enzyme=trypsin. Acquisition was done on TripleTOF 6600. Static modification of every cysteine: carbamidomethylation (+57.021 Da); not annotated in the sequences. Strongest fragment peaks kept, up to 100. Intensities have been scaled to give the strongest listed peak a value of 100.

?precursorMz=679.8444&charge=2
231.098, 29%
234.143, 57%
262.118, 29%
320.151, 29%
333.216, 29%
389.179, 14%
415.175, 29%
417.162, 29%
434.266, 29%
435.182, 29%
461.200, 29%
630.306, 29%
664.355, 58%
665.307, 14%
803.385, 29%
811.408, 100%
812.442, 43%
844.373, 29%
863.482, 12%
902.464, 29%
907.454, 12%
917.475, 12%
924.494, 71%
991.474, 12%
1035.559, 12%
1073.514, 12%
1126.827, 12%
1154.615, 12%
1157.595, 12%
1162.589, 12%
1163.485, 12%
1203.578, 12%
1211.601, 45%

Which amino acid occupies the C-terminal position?
K = lysine.

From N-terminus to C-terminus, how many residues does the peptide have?
Peptide length = 12 residues.

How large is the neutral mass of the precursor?
1357.674 Da, obtained as 2 × (m/z − 1.00728).

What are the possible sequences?
FGTEIFTETVSK (99%)

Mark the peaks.
y2 = 234.143, y3 = 333.216, y4 = 434.266, y6 = 664.355, y7 = 811.408, y8 = 924.494, y10 = 1154.615, y11 = 1211.601, b4 = 435.182, y8-NH3 = 907.454

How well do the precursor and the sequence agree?
m/z (calc) = 679.8456; error = -1.7 ppm.

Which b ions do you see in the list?
b4.

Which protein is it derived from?
Thioredoxin reductase (LOC101506489, A0A1S2YZA7), residues 116 to 127.

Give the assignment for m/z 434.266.
Peak at m/z 434.266, assigned y4: the last 4 residues (TVSK), charge 1+.